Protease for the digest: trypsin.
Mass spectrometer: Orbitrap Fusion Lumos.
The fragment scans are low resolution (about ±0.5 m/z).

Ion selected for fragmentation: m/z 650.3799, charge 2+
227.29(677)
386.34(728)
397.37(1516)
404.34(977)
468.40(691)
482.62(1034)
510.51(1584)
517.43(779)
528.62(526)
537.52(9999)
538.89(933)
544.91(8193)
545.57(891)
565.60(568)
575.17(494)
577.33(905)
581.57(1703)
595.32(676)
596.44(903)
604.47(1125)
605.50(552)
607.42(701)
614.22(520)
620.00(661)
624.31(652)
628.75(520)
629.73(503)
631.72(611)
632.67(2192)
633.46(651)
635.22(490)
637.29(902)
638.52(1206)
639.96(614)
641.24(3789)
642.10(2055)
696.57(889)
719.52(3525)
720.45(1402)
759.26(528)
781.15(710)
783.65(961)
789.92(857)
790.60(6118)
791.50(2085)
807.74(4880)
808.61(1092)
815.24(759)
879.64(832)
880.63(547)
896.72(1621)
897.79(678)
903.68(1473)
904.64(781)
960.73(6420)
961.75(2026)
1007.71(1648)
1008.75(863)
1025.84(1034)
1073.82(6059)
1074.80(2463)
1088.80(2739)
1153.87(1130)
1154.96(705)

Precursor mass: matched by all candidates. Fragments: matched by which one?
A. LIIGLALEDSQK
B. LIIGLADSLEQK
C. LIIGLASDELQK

The answer is B.

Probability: 99%
Peaks accounted for: y(3) (404.34), y(4) (517.43), y(5) (604.47), y(6) (719.52), y(7) (790.60), y(8) (903.68), y(9) (960.73), y(10) (1073.82), y(10)²⁺ (537.52), b(2) (227.29), b(4) (397.37), b(5) (510.51), b(6) (581.57), b(7) (696.57), b(8) (783.65), b(9) (896.72), b(10) (1025.84), b(11) (1153.87), y(3)-H2O (386.34), b(10)-H2O (1007.71), a(5) (482.62), p-H2O²⁺ (641.24), y(5) 13C (605.50), y(6) 13C (720.45), y(7) 13C (791.50), b(9) 13C (897.79), y(8) 13C (904.64), y(9) 13C (961.75), b(10)-H2O 13C (1008.75), y(10) 13C (1074.80), b(11) 13C (1154.96)